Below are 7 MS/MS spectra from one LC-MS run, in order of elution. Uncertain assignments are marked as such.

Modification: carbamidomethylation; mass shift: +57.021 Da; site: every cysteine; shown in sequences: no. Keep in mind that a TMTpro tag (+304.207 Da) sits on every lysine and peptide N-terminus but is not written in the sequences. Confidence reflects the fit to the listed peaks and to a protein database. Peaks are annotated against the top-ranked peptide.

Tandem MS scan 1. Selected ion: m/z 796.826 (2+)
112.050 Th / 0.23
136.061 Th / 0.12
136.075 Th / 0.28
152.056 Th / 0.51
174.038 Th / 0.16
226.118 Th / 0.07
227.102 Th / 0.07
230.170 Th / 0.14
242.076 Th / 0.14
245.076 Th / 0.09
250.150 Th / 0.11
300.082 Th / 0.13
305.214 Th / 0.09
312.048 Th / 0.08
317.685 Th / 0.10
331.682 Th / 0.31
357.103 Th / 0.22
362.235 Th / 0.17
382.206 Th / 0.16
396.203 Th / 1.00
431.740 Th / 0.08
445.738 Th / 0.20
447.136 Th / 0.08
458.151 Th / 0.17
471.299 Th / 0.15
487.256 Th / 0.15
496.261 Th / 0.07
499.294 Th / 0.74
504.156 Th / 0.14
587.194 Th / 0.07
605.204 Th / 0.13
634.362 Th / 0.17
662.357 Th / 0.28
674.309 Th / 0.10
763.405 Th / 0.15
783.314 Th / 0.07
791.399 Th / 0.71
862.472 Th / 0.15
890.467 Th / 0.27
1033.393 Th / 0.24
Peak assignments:
ion	m/z
b1	362.235
b2	499.294
b3	662.357
b4	791.399
b5	890.467
b5^2+	445.738
b6^2+	496.261
y2-18	245.076
y4-98	447.136
y5-98	504.156
y6-98	605.204
b6-18^2+	487.256
b10-98^2+	674.309
a2	471.299
a3	634.362
a4	763.405
a5	862.472
Imm-Y	136.075
cleaved tag	305.214
Top hit: GHYEVTGS(+79.97)DDE (95%)
Calculated mass: 1591.6364 Da; Protein match: AHNAK nucleoprotein (Ahnak, E9Q616); Organism: Mus musculus; Residues whose order the peaks leave open: G7-E11

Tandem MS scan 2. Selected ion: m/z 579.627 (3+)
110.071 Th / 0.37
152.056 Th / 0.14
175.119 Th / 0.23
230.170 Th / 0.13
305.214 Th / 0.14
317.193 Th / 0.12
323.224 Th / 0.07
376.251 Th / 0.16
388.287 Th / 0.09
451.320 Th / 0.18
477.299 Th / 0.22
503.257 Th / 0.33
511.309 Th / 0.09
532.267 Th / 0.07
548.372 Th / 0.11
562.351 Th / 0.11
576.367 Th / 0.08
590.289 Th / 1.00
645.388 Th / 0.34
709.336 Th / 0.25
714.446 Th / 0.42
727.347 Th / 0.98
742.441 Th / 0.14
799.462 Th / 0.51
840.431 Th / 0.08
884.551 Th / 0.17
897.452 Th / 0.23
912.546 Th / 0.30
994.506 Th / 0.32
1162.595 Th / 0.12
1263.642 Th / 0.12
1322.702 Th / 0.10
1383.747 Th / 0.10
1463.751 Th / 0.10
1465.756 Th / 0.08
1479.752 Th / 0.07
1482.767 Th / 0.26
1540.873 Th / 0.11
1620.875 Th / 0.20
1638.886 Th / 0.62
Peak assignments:
ion	m/z
y1	175.119
y3	317.193
y5	503.257
y6	590.289
y7	727.347
y10	994.506
b1	376.251
b2	477.299
b3	576.367
y7-18	709.336
y11-98^2+	532.267
y12-98	1162.595
y13-98	1263.642
b4-98	645.388
b5-98	742.441
b6-98	799.462
b7-98	912.546
b11-98	1322.702
a3	548.372
Imm-H	110.071
cleaved tag	305.214
Top hit: ATVS(+79.97)PGLHSGEAAR (99%)
Calculated mass: 1735.8579 Da; Residues whose order the peaks leave open: P5-L7, G10-E11

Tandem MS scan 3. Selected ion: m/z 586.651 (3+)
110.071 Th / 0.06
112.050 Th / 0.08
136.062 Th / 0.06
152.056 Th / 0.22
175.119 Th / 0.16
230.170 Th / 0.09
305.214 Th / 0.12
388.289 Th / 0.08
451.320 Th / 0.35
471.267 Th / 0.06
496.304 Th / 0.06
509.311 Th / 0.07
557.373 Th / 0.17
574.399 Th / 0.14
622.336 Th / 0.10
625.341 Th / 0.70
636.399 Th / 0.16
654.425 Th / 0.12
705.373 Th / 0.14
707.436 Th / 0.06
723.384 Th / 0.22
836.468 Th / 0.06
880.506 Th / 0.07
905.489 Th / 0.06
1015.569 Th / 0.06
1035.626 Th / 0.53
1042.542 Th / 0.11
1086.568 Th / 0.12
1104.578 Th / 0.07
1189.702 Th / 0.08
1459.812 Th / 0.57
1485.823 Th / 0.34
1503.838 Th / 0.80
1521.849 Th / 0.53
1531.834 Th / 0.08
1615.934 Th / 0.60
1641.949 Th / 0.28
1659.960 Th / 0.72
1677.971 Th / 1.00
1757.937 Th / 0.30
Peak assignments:
ion	m/z
y1	175.119
y4	471.267
y6	625.341
b2	574.399
y11-98	1086.568
b2-17	557.373
b3-17	654.425
b7-98	1035.626
b9-98	1189.702
b12-98	1485.823
precursor	1757.937
cleaved tag	305.214
Top hit: LRPPPTS(+79.97)PGPQAR (85%) / LRPPPT(+79.97)SPGPQAR (5%)
The peaks do not settle the modification site.
Calculated mass: 1756.9310 Da; Protein match: TSC22 domain family protein 4 (Tsc22d4, Q9EQN3); Organism: Mus musculus; Residues whose order the peaks leave open: L1-R2, P3-S7, P8-G9, P10-A12

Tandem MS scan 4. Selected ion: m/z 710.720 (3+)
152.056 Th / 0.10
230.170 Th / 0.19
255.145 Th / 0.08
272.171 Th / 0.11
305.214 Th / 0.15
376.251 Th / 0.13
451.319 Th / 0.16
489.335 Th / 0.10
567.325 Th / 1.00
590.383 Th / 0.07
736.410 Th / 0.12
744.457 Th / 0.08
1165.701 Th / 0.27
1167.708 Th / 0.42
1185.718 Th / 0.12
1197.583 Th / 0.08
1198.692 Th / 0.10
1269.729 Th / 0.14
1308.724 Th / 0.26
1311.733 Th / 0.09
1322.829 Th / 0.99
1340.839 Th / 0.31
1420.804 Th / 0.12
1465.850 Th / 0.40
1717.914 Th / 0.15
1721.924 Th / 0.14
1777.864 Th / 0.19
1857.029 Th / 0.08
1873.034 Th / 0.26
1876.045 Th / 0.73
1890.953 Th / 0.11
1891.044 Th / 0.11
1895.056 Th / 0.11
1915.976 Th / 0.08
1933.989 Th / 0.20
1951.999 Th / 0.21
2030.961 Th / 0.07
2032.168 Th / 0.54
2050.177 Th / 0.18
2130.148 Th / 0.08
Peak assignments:
ion	m/z
y2	272.171
y5	567.325
b6	1198.692
b7	1269.729
y2-17	255.145
b9-98	1465.850
precursor	2130.148
cleaved tag	305.214
Top hit: KASESSALT(+79.97)PPTPR (75%) / another sequence or form (25%)

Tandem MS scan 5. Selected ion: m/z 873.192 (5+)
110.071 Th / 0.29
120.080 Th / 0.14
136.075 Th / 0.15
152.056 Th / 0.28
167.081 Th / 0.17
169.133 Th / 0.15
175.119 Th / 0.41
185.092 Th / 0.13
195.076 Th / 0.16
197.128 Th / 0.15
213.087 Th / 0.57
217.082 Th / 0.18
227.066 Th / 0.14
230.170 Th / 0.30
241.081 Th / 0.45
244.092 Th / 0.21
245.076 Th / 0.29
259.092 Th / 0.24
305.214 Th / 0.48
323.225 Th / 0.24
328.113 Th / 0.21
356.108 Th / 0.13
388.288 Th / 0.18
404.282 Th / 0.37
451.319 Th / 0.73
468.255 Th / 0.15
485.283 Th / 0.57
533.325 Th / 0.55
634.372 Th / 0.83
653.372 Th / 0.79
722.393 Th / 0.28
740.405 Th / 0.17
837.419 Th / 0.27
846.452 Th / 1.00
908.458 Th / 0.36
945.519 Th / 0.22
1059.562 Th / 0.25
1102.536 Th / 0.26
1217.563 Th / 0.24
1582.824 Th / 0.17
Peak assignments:
ion	m/z
y1	175.119
y4	485.283
y6	653.372
b1	404.282
b2	533.325
b3	634.372
b5	846.452
b6	945.519
b7	1059.562
y4-17	468.255
y7-98	722.393
y8-98	837.419
y9-98	908.458
y11-98	1102.536
internal-PV-28	169.133
internal-PD-28	185.092
internal-PV	197.128
internal-PD	213.087
internal-TD	217.082
internal-DE-18	227.066
internal-EE-18	241.081
internal-DQ	244.092
internal-DE	245.076
internal-EE	259.092
Imm-H	110.071
cleaved tag	305.214
Top hit: VETPDVNLDQEEEIQMETDEGQGGVNGHADS(+79.97)PAPVNR via the M+1 peak (75%) / VETPDVNLDQEEEIQMET(+79.97)DEGQGGVN(+0.98)GHADSPAPVNR (5%) / another sequence or form (20%)

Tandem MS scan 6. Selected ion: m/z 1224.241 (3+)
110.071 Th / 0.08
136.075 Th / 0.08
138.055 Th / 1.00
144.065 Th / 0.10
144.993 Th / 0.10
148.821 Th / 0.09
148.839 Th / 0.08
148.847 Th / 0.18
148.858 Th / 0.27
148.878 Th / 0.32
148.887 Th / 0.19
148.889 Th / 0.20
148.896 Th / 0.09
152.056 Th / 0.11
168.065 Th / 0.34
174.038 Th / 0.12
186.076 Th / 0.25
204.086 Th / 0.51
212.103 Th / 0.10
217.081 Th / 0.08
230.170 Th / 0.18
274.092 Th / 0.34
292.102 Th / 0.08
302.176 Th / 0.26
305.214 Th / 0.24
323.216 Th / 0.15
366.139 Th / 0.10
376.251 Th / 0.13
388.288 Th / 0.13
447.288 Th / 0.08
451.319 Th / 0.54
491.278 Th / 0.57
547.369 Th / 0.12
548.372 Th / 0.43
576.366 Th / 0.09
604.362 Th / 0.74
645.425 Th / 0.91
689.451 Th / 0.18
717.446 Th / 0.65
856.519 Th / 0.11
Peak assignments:
ion	m/z
y1	451.319
y2	548.372
y3	645.425
y3^2+	323.216
y5	856.519
b1	376.251
b2	491.278
b3	604.362
b4	717.446
a3	576.366
a4	689.451
internal-PN	212.103
internal-SE	217.081
Imm-Y	136.075
cleaved tag	305.214
Top hit: ADLIPYQDS(+79.97)PEDQDYSSTSSETPNPPK via the M+1 peak (45%) / ADLIPYQDSPEDQDYSSTSSET(+79.97)PNPPK via the M+1 peak (15%) / ADLIPY(+79.97)QDSPEDQDYSSTSSETPNPPK via the M+1 peak (15%) / another sequence or form (25%)
The peaks do not settle the modification site.

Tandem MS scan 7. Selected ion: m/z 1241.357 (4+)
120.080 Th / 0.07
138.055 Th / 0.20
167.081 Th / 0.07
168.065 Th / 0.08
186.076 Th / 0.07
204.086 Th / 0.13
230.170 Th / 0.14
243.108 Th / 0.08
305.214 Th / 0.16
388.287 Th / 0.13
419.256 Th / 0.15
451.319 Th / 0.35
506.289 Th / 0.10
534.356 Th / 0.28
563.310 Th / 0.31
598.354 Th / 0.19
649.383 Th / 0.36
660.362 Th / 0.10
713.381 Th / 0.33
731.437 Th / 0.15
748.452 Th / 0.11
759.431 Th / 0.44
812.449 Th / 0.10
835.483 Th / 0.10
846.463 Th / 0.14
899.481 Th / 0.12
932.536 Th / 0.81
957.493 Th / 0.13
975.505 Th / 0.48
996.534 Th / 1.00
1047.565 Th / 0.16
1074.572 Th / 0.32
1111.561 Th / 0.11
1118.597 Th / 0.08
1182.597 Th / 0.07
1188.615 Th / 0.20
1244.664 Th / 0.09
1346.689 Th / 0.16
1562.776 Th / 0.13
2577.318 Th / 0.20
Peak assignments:
ion	m/z
y1	451.319
y2	598.354
y3	713.381
y4	812.449
y5	899.481
y6	996.534
y7	1111.561
y8	1182.597
b1	419.256
b2	506.289
b3	563.310
b4	660.362
b5	759.431
b6	846.463
b7	975.505
b8	1074.572
b9	1188.615
b11	1346.689
y2-64	534.356
y3-64	649.383
y4-64	748.452
y5-64	835.483
y6-64	932.536
y7-64	1047.565
y8-64	1118.597
b7-18	957.493
b13-98	1562.776
a5	731.437
internal-NQ	243.108
Imm-F	120.080
cleaved tag	305.214
Top hit: NSGPVSEVNTGFS(+79.97)PEVKEELN(+0.98)GSFLNQTEADPSVDM(+15.99)K (70%) / NSGPVSEVNTGFS(+79.97)PEVKEELNGSFLN(+0.98)QTEADPSVDM(+15.99)K (15%) / another sequence or form (15%)
Protein match: Serine/arginine repetitive matrix protein 2 (Srrm2, Q8BTI8); Organism: Mus musculus

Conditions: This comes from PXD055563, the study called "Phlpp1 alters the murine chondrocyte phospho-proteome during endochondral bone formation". Source species: Mus musculus. Experimental condition: material: chondrocytes; extract: phosphopeptide enriched (Fe-NTA); fraction: 02. Peptides were produced with trypsin as the protease. The experiment used Orbitrap Fusion Lumos as its mass spectrometer.